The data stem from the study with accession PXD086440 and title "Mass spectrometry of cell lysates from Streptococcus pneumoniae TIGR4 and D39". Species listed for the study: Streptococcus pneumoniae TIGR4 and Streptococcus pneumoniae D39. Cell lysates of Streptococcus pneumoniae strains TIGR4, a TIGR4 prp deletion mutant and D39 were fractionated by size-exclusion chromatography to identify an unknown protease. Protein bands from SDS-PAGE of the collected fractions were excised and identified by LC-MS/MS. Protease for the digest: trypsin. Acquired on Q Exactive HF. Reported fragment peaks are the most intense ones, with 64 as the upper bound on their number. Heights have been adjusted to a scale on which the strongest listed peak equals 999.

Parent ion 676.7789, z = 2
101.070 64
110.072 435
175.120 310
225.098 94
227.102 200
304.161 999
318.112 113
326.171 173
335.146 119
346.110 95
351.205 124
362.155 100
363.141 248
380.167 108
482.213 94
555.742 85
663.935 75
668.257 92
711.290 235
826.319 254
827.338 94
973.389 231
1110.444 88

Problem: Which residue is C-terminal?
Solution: Arginine, written R.

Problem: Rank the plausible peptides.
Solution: QNHFDYEDER
How sure: high

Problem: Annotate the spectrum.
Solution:
y2	304.161
immonium H	110.072
y1	175.120
y6	826.319
b3-NH3	363.141
y5	711.290
y7	973.389
b3	380.167
b3-H2O	362.155
b2-H2O	225.098
y8	1110.444
a1	101.070

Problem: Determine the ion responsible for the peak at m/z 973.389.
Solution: Assignment for m/z 973.389: y7, i.e. the last 7 residues (FDYEDER), charge 1+.

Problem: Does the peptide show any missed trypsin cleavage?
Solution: No missed cleavages.